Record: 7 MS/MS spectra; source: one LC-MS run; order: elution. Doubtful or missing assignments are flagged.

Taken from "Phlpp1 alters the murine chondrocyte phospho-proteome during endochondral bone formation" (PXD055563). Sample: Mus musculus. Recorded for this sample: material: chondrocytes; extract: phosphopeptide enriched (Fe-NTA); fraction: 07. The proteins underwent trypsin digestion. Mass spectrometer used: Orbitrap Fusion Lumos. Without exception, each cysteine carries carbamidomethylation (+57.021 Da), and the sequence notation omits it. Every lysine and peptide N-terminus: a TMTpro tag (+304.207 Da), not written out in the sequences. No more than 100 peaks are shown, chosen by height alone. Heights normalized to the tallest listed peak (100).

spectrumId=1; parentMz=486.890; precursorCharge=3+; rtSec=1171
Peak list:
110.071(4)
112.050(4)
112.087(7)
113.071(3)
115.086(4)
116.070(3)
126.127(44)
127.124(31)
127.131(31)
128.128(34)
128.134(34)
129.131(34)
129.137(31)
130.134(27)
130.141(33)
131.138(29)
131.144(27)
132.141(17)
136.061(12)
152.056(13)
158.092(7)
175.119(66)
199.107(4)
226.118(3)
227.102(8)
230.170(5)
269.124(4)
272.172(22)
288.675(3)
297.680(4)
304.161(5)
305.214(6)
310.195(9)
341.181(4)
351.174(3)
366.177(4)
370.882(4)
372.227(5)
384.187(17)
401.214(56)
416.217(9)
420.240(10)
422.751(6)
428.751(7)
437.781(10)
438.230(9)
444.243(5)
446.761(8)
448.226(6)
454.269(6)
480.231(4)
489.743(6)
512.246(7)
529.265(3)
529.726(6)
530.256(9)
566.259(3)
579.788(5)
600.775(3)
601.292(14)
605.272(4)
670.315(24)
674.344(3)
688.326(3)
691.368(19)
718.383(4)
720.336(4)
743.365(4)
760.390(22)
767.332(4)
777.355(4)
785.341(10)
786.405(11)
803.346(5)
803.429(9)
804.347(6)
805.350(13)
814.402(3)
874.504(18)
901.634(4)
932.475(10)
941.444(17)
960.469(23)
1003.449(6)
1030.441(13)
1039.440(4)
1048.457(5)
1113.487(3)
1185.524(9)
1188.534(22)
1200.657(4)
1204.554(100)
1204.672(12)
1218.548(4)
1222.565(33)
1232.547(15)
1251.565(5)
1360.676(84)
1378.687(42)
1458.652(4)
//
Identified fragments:
175.119: y1
304.161: y2
401.214: y3
530.256: y4
601.292: y5
420.240: b1
288.675: b2++
691.368: b3
529.726: b6++
158.092: y1-NH3
384.187: y3-NH3
512.246: y4-H2O
670.315: y6-H3PO4
785.341: y7-H3PO4
941.444: y8-H3PO4
674.344: b3-NH3
760.390: b4-H3PO4
416.217: b5-H3PO4++
960.469: b6-H3PO4
529.265: b7-H3PO4++
1458.652: parent
112.087: imm R-NH3
305.214: cleaved tag
126.127: reporter ion
127.124: reporter ion
127.131: reporter ion
128.128: reporter ion
128.134: reporter ion
129.131: reporter ion
129.137: reporter ion
130.134: reporter ion
130.141: reporter ion
131.138: reporter ion
131.144: reporter ion
132.141: reporter ion
Best hit: DRDS(+79.97)AEPER
Assignment confidence: very strong, 99%
Runners-up: none

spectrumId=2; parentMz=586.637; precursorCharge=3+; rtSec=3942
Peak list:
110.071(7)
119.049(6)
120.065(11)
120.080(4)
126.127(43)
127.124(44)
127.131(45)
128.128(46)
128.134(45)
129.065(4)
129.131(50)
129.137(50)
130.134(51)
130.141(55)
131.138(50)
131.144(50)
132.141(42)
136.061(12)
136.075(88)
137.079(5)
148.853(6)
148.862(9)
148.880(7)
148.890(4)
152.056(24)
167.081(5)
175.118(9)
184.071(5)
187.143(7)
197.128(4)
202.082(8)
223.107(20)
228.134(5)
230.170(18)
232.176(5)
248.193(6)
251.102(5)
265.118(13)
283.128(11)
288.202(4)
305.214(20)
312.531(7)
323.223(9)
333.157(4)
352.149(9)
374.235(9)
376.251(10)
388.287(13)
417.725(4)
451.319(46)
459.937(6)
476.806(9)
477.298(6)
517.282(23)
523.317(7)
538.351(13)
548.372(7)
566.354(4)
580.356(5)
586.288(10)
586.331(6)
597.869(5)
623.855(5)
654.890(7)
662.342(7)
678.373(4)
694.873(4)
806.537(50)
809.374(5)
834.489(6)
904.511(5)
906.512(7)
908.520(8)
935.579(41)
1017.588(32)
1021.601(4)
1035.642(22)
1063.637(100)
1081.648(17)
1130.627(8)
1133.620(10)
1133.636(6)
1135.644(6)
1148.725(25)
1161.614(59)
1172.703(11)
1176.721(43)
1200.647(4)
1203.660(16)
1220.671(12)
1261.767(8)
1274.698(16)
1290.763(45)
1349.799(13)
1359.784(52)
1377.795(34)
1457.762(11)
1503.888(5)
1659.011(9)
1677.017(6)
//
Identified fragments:
120.065: y1
283.128: y2
904.511: b2
517.282: b3++
1161.614: b4
1274.698: b5
694.873: b6++
265.118: y2-H2O
352.149: y3-H2O
806.537: b2-H3PO4
935.579: b3-H3PO4
1063.637: b4-H3PO4
1176.721: b5-H3PO4
1290.763: b6-H3PO4
1377.795: b7-H3PO4
1457.762: b7-H2O
1133.620: a4
184.071: int. NS-H2O
202.082: int. NS
223.107: int. SY-CO
228.134: int. LN
251.102: int. SY
136.075: imm Y
305.214: cleaved tag
126.127: reporter ion
127.124: reporter ion
127.131: reporter ion
128.128: reporter ion
128.134: reporter ion
129.131: reporter ion
129.137: reporter ion
130.134: reporter ion
130.141: reporter ion
131.138: reporter ion
131.144: reporter ion
132.141: reporter ion
137.079: imm Y 13C
Best hit: S(+79.97)KEQLNSYT
Assignment confidence: very strong, 99%
Runners-up: none

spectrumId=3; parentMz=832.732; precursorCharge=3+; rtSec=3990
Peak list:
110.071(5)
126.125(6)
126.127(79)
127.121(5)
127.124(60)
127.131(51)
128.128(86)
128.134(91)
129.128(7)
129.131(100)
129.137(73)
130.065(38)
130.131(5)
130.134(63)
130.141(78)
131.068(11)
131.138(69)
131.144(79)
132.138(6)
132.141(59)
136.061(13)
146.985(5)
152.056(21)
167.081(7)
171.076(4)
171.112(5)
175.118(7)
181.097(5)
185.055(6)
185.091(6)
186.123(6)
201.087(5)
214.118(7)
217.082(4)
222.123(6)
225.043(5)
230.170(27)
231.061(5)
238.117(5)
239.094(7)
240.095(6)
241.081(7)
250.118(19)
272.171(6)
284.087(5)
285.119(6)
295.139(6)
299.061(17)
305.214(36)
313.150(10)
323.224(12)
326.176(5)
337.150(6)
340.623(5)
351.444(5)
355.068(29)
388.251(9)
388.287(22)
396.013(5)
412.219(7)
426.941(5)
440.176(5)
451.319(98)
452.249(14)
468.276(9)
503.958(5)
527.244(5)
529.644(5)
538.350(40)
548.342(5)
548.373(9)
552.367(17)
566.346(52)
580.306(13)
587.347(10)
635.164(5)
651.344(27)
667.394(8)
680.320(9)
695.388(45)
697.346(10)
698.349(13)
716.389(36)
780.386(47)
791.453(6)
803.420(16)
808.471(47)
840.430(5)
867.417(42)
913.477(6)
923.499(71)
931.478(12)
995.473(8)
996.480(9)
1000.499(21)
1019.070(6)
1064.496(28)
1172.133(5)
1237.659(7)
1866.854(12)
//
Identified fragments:
451.319: y1
566.346: y2
695.388: y3
808.471: y4
923.499: y5
1237.659: y8
452.249: b1
580.306: b2
651.344: b3
780.386: b4
867.417: b5
995.473: b6
791.453: y4-NH3
587.347: b3-CH4SO
716.389: b4-CH4SO
803.420: b5-CH4SO
931.478: b6-CH4SO
1064.496: b7-H3PO4
186.123: int. NV-CO
201.087: int. AE
214.118: int. NV
217.082: int. ES
295.139: int. PTN-H2O
313.150: int. PTN
412.219: int. PTNV
527.244: int. PTNVD
305.214: cleaved tag
126.125: reporter ion
126.127: reporter ion
127.121: reporter ion
127.124: reporter ion
127.131: reporter ion
128.128: reporter ion
128.134: reporter ion
129.128: reporter ion
129.131: reporter ion
129.137: reporter ion
130.131: reporter ion
130.134: reporter ion
130.141: reporter ion
131.138: reporter ion
131.144: reporter ion
132.138: reporter ion
132.141: reporter ion
996.480: b6 13C
Best hit: M(+15.99)QAESQS(+79.97)PTNVDLEDK
Assignment confidence: very strong, 99%
Runners-up: none

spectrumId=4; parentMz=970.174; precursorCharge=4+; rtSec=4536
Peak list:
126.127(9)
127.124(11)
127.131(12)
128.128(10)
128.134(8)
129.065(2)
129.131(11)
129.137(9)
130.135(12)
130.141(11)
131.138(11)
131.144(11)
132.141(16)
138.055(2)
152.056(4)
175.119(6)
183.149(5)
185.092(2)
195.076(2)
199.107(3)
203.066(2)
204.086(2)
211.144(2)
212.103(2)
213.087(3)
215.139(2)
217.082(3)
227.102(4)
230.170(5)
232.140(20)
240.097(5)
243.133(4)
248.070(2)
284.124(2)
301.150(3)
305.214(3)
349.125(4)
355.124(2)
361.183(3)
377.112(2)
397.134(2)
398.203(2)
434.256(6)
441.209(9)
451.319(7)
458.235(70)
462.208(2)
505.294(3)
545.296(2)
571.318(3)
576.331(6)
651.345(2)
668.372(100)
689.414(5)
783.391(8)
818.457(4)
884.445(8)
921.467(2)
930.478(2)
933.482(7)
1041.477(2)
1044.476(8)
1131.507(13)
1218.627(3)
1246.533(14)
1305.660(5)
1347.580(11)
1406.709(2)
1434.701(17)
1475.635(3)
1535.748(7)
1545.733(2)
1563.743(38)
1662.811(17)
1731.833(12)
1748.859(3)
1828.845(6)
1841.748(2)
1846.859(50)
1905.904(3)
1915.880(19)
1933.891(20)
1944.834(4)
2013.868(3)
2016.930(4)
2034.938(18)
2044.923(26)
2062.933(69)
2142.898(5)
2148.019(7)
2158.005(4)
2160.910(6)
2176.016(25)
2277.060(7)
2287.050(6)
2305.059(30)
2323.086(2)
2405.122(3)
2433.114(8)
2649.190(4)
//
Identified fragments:
175.119: y1
232.140: y2
361.183: y3
458.235: y4
571.318: y5
668.372: y6
783.391: y7
884.445: y8
1044.476: y9
1131.507: y10
1246.533: y11
1347.580: y12
1475.635: y13
434.256: b1
505.294: b2
576.331: b3
689.414: b4
818.457: b5
933.482: b6
545.296: b7++
1218.627: b8
1305.660: b9
1434.701: b10
1563.743: b11
1662.811: b12
1944.834: b14
2160.910: b16
441.209: y4-NH3
651.345: y6-NH3
1545.733: b11-H2O
1731.833: b13-H3PO4
1846.859: b14-H3PO4
1933.891: b15-H3PO4
2013.868: b15-H2O
2062.933: b16-H3PO4
2142.898: b16-H2O
2176.016: b17-H3PO4
2305.059: b18-H3PO4
2433.114: b19-H3PO4
2649.190: b21-H3PO4
1406.709: a10
1535.748: a11
183.149: int. PL-CO
185.092: int. DP-CO
199.107: int. PE-CO
203.066: int. DS
211.144: int. PL
213.087: int. DP
215.139: int. LE-CO
217.082: int. ES
227.102: int. PE
243.133: int. LE
248.070: int. SC
284.124: int. PEG
377.112: int. CTD
305.214: cleaved tag
126.127: reporter ion
127.124: reporter ion
127.131: reporter ion
128.128: reporter ion
128.134: reporter ion
129.131: reporter ion
129.137: reporter ion
130.135: reporter ion
130.141: reporter ion
131.138: reporter ion
131.144: reporter ion
132.141: reporter ion
Best hit: EAALEDRESEEVS(+79.97)DSELEQTDSCTDPLPEGR
Assignment confidence: strong, 95%
Runners-up: none

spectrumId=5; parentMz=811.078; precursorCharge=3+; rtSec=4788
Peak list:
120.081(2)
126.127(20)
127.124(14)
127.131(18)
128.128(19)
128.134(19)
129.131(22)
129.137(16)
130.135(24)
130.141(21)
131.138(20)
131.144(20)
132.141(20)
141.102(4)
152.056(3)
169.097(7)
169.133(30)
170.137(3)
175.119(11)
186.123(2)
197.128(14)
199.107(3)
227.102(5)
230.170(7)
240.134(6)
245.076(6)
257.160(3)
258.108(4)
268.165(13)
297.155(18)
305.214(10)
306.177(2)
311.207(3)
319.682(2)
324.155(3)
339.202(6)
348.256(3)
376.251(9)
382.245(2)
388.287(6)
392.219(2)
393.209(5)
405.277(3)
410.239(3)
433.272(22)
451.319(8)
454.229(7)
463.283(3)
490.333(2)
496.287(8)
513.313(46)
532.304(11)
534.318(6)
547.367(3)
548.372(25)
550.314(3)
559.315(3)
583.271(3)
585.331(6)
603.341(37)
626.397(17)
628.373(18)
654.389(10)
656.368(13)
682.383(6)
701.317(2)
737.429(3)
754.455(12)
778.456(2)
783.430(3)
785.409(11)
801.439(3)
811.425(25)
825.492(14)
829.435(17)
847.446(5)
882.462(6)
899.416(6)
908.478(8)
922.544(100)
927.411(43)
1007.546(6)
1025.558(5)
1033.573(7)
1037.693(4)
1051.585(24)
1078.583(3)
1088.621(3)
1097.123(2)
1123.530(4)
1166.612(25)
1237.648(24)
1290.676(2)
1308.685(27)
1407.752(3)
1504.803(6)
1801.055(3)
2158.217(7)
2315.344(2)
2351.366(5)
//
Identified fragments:
175.119: y1
513.313: y5
257.160: y5++
626.397: y6
754.455: y7
825.492: y8
922.544: y9
1051.585: y10
1166.612: y11
1237.648: y12
1308.685: y13
1407.752: y14
1504.803: y15
433.272: b1
534.318: b2
701.317: b3
927.411: b5
1123.530: b7
496.287: y5-NH3
737.429: y7-NH3
1033.573: y10-H2O
1290.676: y13-H2O
603.341: b3-H3PO4
829.435: b5-H3PO4
1025.558: b7-H3PO4
405.277: a1
899.416: a5
141.102: int. PA-CO
169.097: int. PA
169.133: int. PV-CO
197.128: int. PV
199.107: int. PE-CO
227.102: int. PE
240.134: int. PAA
245.076: int. DE
258.108: int. AAD
268.165: int. PVA
297.155: int. PAQ
324.155: int. PEP
339.202: int. QLP
410.239: int. PAQL
454.229: int. PVAAD
583.271: int. PVAADE
305.214: cleaved tag
126.127: reporter ion
127.124: reporter ion
127.131: reporter ion
128.128: reporter ion
128.134: reporter ion
129.131: reporter ion
129.137: reporter ion
130.135: reporter ion
130.141: reporter ion
131.138: reporter ion
131.144: reporter ion
132.141: reporter ion
170.137: int. PV-CO 13C
Best hit: QTS(+79.97)PEPVAADEPAQLPAAVR
Assignment confidence: very strong, 99%
Runners-up: none

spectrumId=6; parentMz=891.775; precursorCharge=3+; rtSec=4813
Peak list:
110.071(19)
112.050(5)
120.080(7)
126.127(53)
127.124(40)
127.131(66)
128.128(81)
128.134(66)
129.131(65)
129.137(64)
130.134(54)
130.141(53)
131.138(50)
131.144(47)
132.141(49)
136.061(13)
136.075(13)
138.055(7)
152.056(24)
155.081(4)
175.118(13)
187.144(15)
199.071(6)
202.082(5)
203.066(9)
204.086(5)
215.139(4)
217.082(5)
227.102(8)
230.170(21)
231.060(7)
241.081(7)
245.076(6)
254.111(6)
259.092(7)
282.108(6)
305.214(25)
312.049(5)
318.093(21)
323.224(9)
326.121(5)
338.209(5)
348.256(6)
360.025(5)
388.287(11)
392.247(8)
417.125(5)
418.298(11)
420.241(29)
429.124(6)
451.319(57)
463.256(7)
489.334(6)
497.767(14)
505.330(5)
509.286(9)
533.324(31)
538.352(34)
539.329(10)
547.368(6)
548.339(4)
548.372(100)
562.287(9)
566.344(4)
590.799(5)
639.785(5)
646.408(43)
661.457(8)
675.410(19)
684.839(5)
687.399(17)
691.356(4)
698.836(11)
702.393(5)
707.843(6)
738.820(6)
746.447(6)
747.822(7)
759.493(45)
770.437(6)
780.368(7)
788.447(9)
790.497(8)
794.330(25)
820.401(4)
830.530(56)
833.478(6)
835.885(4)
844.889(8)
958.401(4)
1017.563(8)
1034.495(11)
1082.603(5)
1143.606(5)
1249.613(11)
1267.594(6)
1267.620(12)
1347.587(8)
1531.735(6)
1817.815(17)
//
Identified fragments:
451.319: y1
538.352: y2
675.410: y3
338.209: y3++
746.447: y4
833.478: y5
1017.563: y7
509.286: y7++
420.241: b1
533.324: b2
646.408: b3
759.493: b4
830.530: b5
1143.606: y9-H3PO4
392.247: a1
505.330: a2
110.071: imm H
305.214: cleaved tag
126.127: reporter ion
127.124: reporter ion
127.131: reporter ion
128.128: reporter ion
128.134: reporter ion
129.131: reporter ion
129.137: reporter ion
130.134: reporter ion
130.141: reporter ion
131.138: reporter ion
131.144: reporter ion
132.141: reporter ion
Best hit: DIILAPESCEGS(+79.97)PSSAHSK
Assignment confidence: moderate, 80%
Runners-up: DIILAPES(+79.97)CEGSPSSAHSK - very weak, 20%
The fragments leave the site open.

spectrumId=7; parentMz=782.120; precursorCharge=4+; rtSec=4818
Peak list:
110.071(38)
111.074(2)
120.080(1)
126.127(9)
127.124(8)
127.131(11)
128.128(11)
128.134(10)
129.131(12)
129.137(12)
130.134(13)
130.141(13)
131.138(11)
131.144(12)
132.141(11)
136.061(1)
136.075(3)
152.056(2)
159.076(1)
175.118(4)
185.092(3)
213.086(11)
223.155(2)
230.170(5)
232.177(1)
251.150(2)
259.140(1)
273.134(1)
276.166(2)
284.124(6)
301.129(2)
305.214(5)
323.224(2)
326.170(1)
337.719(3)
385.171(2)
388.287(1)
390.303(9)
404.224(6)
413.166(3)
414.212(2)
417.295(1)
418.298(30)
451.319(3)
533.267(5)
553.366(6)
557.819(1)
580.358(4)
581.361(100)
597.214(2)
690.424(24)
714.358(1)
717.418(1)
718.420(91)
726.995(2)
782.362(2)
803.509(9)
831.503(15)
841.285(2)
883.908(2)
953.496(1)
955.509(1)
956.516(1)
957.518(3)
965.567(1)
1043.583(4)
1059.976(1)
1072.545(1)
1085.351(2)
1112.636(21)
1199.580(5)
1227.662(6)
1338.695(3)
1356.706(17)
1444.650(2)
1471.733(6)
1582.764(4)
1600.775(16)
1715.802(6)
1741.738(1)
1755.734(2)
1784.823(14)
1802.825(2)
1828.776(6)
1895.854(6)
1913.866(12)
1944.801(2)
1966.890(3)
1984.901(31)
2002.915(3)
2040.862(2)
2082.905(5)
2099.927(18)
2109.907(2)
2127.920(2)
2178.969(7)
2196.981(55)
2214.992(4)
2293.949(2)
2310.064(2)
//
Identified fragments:
175.118: y1
276.166: y2
404.224: y3
533.267: y4
965.567: y5
1112.636: y6
1227.662: y7
1356.706: y8
1471.733: y9
1600.775: y10
1715.802: y11
418.298: b1
581.361: b2
718.420: b3
831.503: b4
1043.583: b6
557.819: b7++
259.140: y2-NH3
1338.695: y8-H2O
1582.764: y10-H2O
1784.823: y12-H3PO4
1913.866: y13-H3PO4
1984.901: y14-H3PO4
2099.927: y15-H3PO4
2196.981: y16-H3PO4
2310.064: y17-H3PO4
714.358: b10-H3PO4++
390.303: a1
553.366: a2
690.424: a3
803.509: a4
185.092: int. PD-CO
213.086: int. PD
223.155: int. HL-CO
251.150: int. HL
273.134: int. YH-CO
284.124: int. PDA
301.129: int. YH
326.170: int. LPD
413.166: int. PDAE
414.212: int. YHL
110.071: imm H
120.080: imm F
136.075: imm Y
305.214: cleaved tag
126.127: reporter ion
127.124: reporter ion
127.131: reporter ion
128.128: reporter ion
128.134: reporter ion
129.131: reporter ion
129.137: reporter ion
130.134: reporter ion
130.141: reporter ion
131.138: reporter ion
131.144: reporter ion
132.141: reporter ion
111.074: imm H 13C
Best hit: IYHLPDAES(+79.97)DEDEDFKEQTR
Assignment confidence: very strong, 99%
Runners-up: none